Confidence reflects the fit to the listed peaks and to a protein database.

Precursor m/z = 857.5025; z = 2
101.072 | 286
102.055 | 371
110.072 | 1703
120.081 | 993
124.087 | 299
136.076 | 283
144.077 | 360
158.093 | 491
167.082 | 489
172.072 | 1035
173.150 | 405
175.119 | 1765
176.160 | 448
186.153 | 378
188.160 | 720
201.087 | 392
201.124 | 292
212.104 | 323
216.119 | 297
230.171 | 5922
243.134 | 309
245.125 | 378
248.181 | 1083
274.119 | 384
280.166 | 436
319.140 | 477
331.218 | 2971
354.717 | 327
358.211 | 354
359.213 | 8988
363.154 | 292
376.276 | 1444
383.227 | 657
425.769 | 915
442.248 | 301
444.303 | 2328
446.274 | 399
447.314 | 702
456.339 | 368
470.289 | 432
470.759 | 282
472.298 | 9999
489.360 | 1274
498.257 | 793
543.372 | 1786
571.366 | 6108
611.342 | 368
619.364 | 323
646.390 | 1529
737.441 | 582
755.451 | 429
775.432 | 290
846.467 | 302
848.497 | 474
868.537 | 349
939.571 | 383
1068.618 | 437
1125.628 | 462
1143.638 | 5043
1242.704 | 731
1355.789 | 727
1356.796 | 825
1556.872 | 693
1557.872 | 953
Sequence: (tmt)-ELVPSLAEISALSR (99%)
Modified residues: a TMT 6/10/11-plex tag on the N-terminus; Formula: C73[13C]4H133N18[15N]O24; Theoretical neutral mass: 1712.9875 Da; Cleavages seen: 9 of 13; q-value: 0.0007
Fragment assignments: 102.055 immonium E, 158.093 y1-NH3, 175.119 y1, 201.087 int. AE, 201.124 int. SL, 230.171 tag ion, 243.134 int. EI, 245.125 y2-NH3, 331.218 a1, 358.211 y3-NH3, 359.213 b1, 444.303 a2, 446.274 y4, 472.298 b2, 498.257 int. PSLAE, 543.372 a3, 571.366 b3, 611.342 int. PSLAEI, 646.390 y6, 737.441 b5-H2O, 755.451 b5, 775.432 y7, 846.467 y8, 848.497 precursor-H2O++, 868.537 b6, 939.571 b7, 1068.618 b8, 1125.628 y11-H2O, 1143.638 y11, 1242.704 y12, 1355.789 y13, 1356.796 y13 M+1

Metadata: The biological material was derived from Mus musculus. Sample details: strain: C57BL/6 background; material: tibialis anterior muscle; health: mixed: healthy and Duchenne muscular dystrophy models; multiplexed genotypes: wild type, mdx, mdx52 (3 mice each); fraction: IEF fraction 42. The proteins were cleaved with trypsin. Which instrument and fragmentation? Q Exactive and HCD.